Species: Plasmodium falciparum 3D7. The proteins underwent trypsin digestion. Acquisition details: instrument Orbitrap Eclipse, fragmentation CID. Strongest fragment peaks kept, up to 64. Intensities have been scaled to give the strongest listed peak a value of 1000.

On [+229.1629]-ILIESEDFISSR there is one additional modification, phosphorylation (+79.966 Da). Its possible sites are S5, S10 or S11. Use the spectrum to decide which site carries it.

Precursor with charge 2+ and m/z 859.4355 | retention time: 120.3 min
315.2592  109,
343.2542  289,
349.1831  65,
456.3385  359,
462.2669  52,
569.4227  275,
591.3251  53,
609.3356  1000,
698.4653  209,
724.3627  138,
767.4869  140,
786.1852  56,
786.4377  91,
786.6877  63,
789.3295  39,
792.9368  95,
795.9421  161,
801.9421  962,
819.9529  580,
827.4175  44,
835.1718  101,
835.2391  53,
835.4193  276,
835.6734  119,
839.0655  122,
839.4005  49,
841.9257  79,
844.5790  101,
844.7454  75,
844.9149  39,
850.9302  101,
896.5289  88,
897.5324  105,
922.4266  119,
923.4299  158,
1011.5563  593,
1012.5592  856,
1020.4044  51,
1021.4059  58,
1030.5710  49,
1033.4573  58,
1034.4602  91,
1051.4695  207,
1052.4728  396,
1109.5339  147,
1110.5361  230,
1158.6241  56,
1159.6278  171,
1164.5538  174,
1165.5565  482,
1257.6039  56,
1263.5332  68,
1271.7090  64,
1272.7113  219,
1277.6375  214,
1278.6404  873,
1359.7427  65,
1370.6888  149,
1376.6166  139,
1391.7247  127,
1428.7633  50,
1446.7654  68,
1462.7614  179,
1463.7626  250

It sits on S5: [+229.1629]-ILIES[+79.9663]EDFISSR. y5 at 609.3356, y6 at 724.3627 and b7 at 1109.5339: consistent with S5, not with S10. Ion(s) y5 at 609.3356, y6 at 724.3627 and b7 at 1109.5339: match for S5, no match for S11.

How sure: 0.99
Labelled peaks: {"315.26": "a1", "343.25": "b1", "349.18": "y3", "456.34": "b2", "462.27": "y4", "569.42": "b3", "591.33": "y5-H2O", "609.34": "y5", "698.47": "b4", "724.36": "y6", "767.49": "b5-H3PO4", "896.53": "b6-H3PO4", "922.43": "y8-H3PO4", "1011.56": "b7-H3PO4", "1020.40": "y8", "1021.41": "y8 iso1", "1051.47": "y9-H3PO4", "1109.53": "b7", "1158.62": "b8-H3PO4", "1164.55": "y10-H3PO4", "1271.71": "b9-H3PO4", "1277.64": "y11-H3PO4"}